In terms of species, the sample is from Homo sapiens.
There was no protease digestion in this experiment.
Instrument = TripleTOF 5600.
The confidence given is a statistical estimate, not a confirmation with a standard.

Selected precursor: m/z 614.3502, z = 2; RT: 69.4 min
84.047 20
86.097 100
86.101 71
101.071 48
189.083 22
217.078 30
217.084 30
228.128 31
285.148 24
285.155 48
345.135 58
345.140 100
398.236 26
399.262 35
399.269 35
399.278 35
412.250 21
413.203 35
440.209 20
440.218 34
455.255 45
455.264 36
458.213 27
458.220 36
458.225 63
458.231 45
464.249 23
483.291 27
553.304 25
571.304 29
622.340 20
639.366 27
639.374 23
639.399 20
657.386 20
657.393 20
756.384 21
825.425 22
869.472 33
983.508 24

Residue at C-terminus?
Residue: leucine or isoleucine (L/I).

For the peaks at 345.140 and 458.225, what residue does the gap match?
The gap amounts to 113.085; the matching residue is leucine or isoleucine (L/I) at residue mass 113.084.

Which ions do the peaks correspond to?
657.39: y6 | 217.08: b2 | 345.14: b3 | 458.23: b4 | 571.30: b5 | 756.38: b7 | 869.47: b8 | 983.51: b9 | 440.22: b4-H2O | 553.30: b5-H2O | 285.16: int(GLN) | 398.24: int(GLNL) | 483.29: int(QLLQ) | 86.10: imm(L/I) | 101.07: imm(Q)

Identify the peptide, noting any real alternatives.
1. SEQLLQGLNLL: confident, 99%

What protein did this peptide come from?
Kelch-like protein 28 (KLHL28, Q9NXS3), residues 18 to 28.

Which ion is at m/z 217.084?
You are looking at b2 at m/z 217.084, which corresponds to the first 2 residues (SE), charge 1+.

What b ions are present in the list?
b2, b3, b4, b5, b7, b8 and b9.

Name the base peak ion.
m/z 86.097 is labelled imm(L/I), which refers to the immonium ion of leucine or isoleucine.